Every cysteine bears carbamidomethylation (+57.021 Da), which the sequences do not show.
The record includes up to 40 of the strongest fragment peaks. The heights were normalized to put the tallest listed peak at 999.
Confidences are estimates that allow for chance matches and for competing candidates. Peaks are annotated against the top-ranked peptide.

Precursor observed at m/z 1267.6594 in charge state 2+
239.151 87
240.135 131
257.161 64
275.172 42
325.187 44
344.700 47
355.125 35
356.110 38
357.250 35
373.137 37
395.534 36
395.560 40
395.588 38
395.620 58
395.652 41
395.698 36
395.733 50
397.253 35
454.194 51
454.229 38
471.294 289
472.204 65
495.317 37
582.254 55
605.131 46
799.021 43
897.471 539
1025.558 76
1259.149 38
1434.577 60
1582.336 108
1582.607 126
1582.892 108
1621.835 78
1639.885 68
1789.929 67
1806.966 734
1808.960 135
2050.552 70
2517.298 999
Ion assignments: 275.172 y2 | 471.294 y4 | 897.471 y8 | 1025.558 y9 | 1806.966 y16 | 373.137 b3 | 472.204 b4 | 257.161 y2-H2O | 1789.929 y16-NH3 | 355.125 b3-H2O | 356.110 b3-NH3 | 454.194 b4-H2O | 582.254 b5-H2O | 1259.149 p-NH3++ | 325.187 internal PVQ | 454.229 internal PVQE
Peptide call: QDEVQKPVQETVQKPAEEPVQK
Confidence: 0.90
Monoisotopic mass: 2533.3024 Da; Bond coverage: 7 of 21; From protein: Hsp70 family protein (FUT82_10925, A0A0B7GT10); Location: 261-282

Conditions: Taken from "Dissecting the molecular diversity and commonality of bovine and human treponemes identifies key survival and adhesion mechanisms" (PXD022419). Conditions of this sample: organism: Treponema phagedenis; material: cell pellet. Peptides were produced with trypsin as the protease. Run on Q Exactive.